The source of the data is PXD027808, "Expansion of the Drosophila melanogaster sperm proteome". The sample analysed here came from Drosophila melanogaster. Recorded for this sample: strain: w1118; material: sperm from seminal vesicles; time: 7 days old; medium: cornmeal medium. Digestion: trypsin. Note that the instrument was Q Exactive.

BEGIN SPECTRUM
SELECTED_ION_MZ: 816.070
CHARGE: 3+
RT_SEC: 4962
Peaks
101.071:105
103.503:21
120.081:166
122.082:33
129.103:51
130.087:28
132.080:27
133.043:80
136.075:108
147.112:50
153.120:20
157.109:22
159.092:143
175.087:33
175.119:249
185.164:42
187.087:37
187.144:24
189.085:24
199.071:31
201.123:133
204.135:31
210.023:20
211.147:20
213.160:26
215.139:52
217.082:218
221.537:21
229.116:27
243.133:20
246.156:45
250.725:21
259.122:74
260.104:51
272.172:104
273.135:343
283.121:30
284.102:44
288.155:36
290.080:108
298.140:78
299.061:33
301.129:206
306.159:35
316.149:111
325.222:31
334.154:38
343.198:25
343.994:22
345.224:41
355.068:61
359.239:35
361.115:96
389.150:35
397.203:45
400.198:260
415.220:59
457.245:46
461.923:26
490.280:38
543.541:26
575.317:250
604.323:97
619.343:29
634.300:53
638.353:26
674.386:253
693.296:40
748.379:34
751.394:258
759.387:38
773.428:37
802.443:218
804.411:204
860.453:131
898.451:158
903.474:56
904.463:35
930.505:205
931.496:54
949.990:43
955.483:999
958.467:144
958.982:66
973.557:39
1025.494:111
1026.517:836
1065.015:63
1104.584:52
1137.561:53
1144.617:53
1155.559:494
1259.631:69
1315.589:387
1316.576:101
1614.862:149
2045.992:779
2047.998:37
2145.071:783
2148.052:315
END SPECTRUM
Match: NWVMWDRNEATLQQVTEAVR
Conf.: 0.99
Mods: none
Formula: C106H164N32O33S
Cleavages seen: 11 of 19
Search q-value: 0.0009
Neutral mass: 2445.188 Da
Peaks accounted for:
101.071	imm Q
157.109	y1-H2O
159.092	imm W
175.119	y1
273.135	a2
283.121	b2-H2O
284.102	b2-NH3
301.129	b2
343.198	TLQ internal
345.224	y3
400.198	b3
415.220	EATL internal
457.245	y4-NH3
575.317	y5
674.386	y6
693.296	b11-H2O^2
802.443	y7
930.505	y8
958.467	y16^2
1065.015	y18-NH3^2
1144.617	y10
1614.862	y14
Further peaks fit a co-eluting peptide: TDVC(cam)EAGFFNMLAR, 2+, precursor 815.87. Ions: b2 217.082, y2 246.156, b3 316.149, y3 359.239, y4 490.280, y5 604.323, y6 751.394, y8 955.483, y9 1026.517, y10 1155.559, y11 1315.589